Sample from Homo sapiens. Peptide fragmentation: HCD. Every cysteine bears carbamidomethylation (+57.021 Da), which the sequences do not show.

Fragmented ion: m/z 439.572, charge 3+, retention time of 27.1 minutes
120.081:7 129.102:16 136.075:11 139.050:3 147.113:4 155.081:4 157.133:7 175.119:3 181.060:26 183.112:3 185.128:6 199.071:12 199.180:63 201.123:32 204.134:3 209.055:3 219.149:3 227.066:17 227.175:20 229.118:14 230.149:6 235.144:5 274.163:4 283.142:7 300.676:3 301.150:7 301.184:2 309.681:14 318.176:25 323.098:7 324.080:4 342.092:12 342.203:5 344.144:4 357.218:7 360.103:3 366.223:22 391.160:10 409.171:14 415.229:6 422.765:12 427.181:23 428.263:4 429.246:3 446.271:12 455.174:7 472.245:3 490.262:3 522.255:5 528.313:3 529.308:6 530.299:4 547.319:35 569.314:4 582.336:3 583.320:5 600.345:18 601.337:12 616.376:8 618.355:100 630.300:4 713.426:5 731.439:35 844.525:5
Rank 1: EDDIIIATKNGK, confident
Mods: none
Elemental formula: C56H97N15O21
Calculated mass: 1315.6983 Da
Protein's organism: Homo sapiens
Measured neutral mass: 1315.694 Da
Annotated peaks: y1-H2O (129.10), y1 (147.11), int IA-CO (157.13), int IA (185.13), int II-CO (199.18), int DI-CO (201.12), y2 (204.13), b2-H2O (227.07), int II (227.18), int DI (229.12), int TK (230.15), y5++ (274.16), y6-H2O++ (300.68), y3-NH3 (301.15), int ATK (301.18), y6++ (309.68), y3 (318.18), b3-H2O (342.09), int DII (342.20), int DDI (344.14), y7-H2O++ (357.22), b3 (360.10), y7++ (366.22), int ATKN (415.23), y8++ (422.77), y4-H2O (428.26), y4-NH3 (429.25), y4 (446.27), b4-H2O (455.17), y5-H2O (529.31), y5 (547.32), y6-H2O (600.35), y6 (618.36), y7-H2O (713.43), y7 (731.44), y8 (844.53)